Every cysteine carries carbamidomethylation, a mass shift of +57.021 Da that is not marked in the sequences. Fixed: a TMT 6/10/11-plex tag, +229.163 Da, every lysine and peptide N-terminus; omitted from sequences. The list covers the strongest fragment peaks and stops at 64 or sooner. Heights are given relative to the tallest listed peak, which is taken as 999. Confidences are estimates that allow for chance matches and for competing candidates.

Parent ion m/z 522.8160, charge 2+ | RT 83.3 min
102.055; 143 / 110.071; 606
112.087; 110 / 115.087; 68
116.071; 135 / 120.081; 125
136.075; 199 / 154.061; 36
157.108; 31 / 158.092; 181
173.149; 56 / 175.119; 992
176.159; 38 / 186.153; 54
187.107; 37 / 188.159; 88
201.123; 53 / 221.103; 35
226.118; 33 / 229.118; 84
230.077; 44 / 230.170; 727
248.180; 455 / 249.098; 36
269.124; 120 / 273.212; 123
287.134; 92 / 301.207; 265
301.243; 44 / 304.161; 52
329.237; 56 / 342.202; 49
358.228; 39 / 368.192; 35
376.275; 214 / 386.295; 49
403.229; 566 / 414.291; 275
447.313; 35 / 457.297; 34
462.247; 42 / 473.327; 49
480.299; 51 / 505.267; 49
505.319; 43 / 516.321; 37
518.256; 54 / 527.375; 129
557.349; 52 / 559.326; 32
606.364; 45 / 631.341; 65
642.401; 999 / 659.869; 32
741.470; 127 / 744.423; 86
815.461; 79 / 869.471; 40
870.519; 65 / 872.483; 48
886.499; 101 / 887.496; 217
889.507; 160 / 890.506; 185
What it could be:
1) ALLDVER, confident, 99%
PTMs: only the fixed ones
Elemental formula: C43[13C]4H82N11[15N]O14
Theoretical neutral mass: 1043.6178 Da
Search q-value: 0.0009
Protein match: E3 ubiquitin-protein ligase TRIM65 (Trim65, Q8BFW4)
Residues: 130-136
Organism: Mus musculus
Order not shown by the fragments: none
What each peak is:
175.119: y1
304.161: y2
403.229: y3
518.256: y4
631.341: y5
744.423: y6
301.207: b1
414.291: b2
527.375: b3
642.401: b4
741.470: b5
870.519: b6
157.108: y1-18
158.092: y1-17
287.134: y2-17
273.212: a1
386.295: a2
201.123: internal-LD-28
229.118: internal-LD
342.202: internal-LLD
102.055: imm E
112.087: imm R-17
230.170: intact tag

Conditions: Taxon: Mus musculus. Primary mouse lung fibroblasts were adapted for two weeks to different temperatures and medium osmolarities to study proteome and phosphoproteome adaptation to changes in water potential. Ten samples (five conditions in duplicate) were TMT-labelled, pooled and fractionated. Sample details: material: primary lung fibroblasts; tmt channels: control, hypoosmotic, hyperosmotic, low temperature, high temperature (duplicates) mixed in one run. The digesting enzyme was trypsin. The peptide ions were fragmented by HCD; the mass spectrometer was Q Exactive.